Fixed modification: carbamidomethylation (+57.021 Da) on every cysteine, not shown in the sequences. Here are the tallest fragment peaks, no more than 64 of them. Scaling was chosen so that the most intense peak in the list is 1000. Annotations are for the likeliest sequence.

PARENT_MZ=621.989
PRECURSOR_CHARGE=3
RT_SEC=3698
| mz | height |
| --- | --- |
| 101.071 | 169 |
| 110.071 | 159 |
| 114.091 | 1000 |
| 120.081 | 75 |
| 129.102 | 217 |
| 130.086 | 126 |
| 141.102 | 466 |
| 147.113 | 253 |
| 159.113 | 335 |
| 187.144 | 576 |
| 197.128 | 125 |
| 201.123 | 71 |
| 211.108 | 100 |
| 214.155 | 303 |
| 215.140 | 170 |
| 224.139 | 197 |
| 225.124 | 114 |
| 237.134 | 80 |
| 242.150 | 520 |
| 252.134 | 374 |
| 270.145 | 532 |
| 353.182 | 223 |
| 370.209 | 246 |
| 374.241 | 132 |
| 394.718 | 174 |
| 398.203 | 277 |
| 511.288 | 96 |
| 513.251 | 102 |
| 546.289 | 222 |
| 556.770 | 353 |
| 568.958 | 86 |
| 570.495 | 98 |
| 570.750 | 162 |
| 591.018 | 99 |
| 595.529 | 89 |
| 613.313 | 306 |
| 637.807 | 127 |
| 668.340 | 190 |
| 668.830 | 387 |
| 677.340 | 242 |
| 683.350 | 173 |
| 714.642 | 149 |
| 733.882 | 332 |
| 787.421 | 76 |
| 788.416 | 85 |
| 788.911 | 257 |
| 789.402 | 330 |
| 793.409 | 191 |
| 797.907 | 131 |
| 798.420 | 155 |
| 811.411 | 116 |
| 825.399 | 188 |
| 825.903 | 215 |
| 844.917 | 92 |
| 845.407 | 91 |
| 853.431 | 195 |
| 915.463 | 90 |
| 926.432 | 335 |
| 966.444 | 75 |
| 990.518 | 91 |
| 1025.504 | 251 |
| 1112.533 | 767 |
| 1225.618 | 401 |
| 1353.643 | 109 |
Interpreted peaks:
  147.113 y1 +K
  374.241 y3 +NL
  546.289 y5 +GD
  683.350 y6 +H
  811.411 y7 +Q
  926.432 y8 +D
  1025.504 y9 +V
  513.251 y9++
  1112.533 y10 +S
  556.770 y10++
  1225.618 y11 +I
  613.313 y11++
  677.340 y12++ +Q
  733.882 y13++ +L
  797.907 y14++ +Q
  270.145 b2 +[Acetyl]-VQ
  398.203 b3 +Q
  511.288 b4 +L
  129.102 y1-H2O
  130.086 y1-NH3
  668.340 y12-H2O++
  668.830 y12-NH3++
  788.911 y14-H2O++
  789.402 y14-NH3++
  853.431 y15-NH3++
  252.134 b2-H2O
  114.091 a1
  242.150 a2
  370.209 a3
  201.123 IS internal
  101.071 imm(Q)
  110.071 imm(H)
Putative peptide: [Acetyl]-VQQLQISVDQHGDNLK (high)
PTMs: acetylation on the N-terminus
Chemical formula: C79H130N24O28
Share of listed intensity explained: 64%
Bond coverage: 12 of 15

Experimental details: Taxon: Homo sapiens. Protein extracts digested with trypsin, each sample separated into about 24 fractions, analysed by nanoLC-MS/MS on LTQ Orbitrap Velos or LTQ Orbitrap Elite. Protease used: trypsin. MS2 fragmentation method: HCD.